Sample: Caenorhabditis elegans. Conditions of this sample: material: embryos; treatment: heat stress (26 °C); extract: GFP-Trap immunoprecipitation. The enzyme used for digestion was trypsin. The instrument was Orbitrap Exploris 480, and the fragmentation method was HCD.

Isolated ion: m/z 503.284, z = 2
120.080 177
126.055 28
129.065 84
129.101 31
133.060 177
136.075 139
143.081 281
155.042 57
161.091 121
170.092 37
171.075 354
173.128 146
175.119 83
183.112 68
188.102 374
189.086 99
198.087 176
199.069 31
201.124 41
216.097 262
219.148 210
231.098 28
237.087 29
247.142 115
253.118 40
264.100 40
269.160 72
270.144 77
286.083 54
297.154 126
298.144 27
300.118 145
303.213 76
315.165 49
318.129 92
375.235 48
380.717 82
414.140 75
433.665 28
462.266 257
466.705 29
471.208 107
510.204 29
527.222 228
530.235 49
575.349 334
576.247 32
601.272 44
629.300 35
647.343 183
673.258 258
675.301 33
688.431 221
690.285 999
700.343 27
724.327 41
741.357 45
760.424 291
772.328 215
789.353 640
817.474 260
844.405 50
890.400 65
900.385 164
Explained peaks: 161.09: a2, 171.08: b2-H2O, 175.12: y1, 189.09: b2, 300.12: b3-H2O, 318.13: b3, 375.24: y3, 462.27: y4, 575.35: y5, 688.43: y6, 700.34: b7-H2O, 817.47: y7
Ranked matches:
1) STELLSSLR (confidence 99%)
Chemical formula: C42H76N12O16 | Source protein: Dynein heavy chain, cytoplasmic (dhc-1, Q19020) | Measured neutral mass: 1004.553 Da